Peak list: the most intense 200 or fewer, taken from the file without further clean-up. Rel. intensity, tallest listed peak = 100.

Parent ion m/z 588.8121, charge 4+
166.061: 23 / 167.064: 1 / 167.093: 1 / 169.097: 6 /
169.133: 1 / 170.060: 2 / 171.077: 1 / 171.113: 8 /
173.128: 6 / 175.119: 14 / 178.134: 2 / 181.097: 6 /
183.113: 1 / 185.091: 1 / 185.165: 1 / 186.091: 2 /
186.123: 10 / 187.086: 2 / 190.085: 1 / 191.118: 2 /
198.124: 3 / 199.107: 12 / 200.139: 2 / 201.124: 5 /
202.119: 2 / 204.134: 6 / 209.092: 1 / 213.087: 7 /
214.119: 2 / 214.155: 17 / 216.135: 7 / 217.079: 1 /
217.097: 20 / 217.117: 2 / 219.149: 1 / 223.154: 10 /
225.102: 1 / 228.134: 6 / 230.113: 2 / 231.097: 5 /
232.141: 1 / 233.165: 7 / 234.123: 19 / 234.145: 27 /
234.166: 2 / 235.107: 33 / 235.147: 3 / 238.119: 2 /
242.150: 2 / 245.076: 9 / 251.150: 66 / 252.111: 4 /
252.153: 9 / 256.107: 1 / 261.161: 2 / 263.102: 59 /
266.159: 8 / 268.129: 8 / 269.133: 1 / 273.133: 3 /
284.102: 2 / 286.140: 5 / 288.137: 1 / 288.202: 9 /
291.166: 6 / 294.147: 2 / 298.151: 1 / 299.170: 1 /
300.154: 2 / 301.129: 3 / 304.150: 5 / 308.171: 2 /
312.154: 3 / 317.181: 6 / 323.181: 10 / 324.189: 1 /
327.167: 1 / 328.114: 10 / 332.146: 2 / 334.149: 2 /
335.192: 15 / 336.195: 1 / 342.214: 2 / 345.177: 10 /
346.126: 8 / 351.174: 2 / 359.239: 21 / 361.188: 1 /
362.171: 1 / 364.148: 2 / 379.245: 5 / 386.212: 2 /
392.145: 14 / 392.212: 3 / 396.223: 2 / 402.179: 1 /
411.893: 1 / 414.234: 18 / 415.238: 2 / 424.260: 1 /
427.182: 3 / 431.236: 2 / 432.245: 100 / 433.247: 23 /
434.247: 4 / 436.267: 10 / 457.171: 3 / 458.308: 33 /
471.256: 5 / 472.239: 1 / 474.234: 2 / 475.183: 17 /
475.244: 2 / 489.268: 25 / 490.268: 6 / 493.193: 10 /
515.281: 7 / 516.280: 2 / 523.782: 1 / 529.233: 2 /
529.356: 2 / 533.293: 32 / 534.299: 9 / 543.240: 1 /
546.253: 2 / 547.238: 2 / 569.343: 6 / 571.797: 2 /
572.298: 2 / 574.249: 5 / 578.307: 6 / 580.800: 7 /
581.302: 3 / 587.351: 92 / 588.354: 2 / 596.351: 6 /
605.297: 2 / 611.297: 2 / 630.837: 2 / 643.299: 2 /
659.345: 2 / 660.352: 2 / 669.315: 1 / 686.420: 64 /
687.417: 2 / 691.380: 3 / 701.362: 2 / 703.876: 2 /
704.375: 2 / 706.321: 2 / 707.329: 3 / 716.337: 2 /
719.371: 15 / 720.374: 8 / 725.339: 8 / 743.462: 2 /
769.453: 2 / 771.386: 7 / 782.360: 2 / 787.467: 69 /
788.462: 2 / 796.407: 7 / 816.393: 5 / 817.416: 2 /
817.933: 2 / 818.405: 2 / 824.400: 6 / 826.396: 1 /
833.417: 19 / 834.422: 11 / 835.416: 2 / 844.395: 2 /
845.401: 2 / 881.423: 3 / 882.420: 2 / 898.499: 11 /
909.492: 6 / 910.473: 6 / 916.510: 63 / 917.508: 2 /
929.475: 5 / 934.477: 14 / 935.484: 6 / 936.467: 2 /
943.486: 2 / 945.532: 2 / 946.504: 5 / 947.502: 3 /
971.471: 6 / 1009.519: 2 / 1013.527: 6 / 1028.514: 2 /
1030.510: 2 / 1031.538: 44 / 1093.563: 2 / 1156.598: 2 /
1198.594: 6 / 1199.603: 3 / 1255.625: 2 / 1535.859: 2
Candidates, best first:
1. IHK(cam)PGYGVHNVFINWTPTSK | 35%
2. (cam)-IHKPGYGVHNVFINWTPTSK | 20%
3. IHKPGYGVH(cam)NVFINWTPTSK | 5%
Observed mass: 2351.219 Da
Peak labels, assuming the first:
* 432.245 = y4
* 251.150 = b2
* 533.293 = y5
* 234.145 = y2
* 433.247 = y4 13C
* 833.417 = y7
* 414.234 = y4-H2O
* 335.192 = y3
* 719.371 = y6
* 834.422 = y7 13C
* 436.267 = b3
* 223.154 = a2
* 534.299 = y5 13C
* 252.153 = b2 13C
* 268.129 = internal-PTS-H2O
* 720.374 = y6 13C
* 580.800 = b10^2
* 216.135 = y2-H2O
* 515.281 = y5-H2O
* 909.492 = b8
* 317.181 = y3-H2O
* 910.473 = b15^2
* 946.504 = y8
* 286.140 = internal-PTS
* 816.393 = y7-NH3
* 929.475 = y8-NH3
* 434.247 = y4 13C2
* 947.502 = y8 13C
* 235.147 = y2 13C
* 581.302 = b10^2 13C
* 415.238 = y4-H2O 13C
* 611.297 = internal-PGYGVH
* 1093.563 = y9
* 474.234 = internal-PGYGV
* 701.362 = y18^3
* 300.154 = internal-TPT
* 572.298 = b10-H2O^2 13C
* 351.174 = internal-VHN
* 1009.519 = b17^2
* 571.797 = b10-H2O^2
* 516.280 = y5-H2O 13C
* 704.375 = b12^2 13C
* 703.876 = b12^2
* 217.117 = y2-NH3
* 336.195 = y3 13C
* 523.782 = b9^2
* 361.188 = internal-NVF
* 269.133 = internal-PTS-H2O 13C
* 402.179 = internal-NWT

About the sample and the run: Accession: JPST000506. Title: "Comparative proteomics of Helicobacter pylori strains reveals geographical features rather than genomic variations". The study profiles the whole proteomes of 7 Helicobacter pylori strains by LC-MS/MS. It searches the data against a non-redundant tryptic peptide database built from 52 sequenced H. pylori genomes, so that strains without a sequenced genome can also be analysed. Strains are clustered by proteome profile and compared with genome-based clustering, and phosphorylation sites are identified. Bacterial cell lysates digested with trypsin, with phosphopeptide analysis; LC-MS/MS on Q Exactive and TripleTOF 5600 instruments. Experimental condition: organism: Helicobacter pylori. Protein cleavage by trypsin.